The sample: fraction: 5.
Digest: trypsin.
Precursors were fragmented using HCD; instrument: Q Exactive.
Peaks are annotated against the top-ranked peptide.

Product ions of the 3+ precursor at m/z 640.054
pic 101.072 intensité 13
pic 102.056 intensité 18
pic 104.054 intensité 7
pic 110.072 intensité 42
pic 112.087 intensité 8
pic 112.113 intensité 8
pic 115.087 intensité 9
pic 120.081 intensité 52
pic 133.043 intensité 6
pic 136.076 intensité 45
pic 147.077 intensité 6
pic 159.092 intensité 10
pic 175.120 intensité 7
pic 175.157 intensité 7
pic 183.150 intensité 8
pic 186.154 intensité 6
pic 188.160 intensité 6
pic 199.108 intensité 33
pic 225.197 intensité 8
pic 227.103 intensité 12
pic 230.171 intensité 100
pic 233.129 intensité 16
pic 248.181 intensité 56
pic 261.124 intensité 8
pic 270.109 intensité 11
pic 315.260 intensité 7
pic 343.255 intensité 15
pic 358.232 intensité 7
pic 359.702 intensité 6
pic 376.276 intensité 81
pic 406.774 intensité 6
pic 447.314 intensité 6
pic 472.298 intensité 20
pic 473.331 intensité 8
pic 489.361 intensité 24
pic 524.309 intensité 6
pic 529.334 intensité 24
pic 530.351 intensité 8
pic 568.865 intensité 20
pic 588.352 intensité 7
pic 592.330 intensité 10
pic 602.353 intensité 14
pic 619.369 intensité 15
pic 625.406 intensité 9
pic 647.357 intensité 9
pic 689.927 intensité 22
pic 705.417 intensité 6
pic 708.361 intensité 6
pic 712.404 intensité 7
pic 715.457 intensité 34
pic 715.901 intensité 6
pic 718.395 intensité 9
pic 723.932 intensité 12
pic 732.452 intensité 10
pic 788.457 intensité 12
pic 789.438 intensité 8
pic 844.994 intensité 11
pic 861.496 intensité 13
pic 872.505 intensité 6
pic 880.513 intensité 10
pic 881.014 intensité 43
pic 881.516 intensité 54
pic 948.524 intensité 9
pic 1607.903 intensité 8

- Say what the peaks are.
    102.056 imm(E)
  112.087 imm(R-NH3)
  120.081 imm(F)
  230.171 whole tag
  315.260 a1
  343.255 b1
  358.232 y4²⁺
  376.276 y1
  472.298 b2
  489.361 y2
  529.334 y7²⁺
  602.353 b8²⁺
  619.369 b3
  715.457 y4
  723.932 y10²⁺
  732.452 b4
  788.457 y11²⁺
  861.496 b5
  948.524 b6

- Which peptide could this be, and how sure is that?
  #1 [+229.1629]-LEFLESVRPEIK[+229.1629] - 99%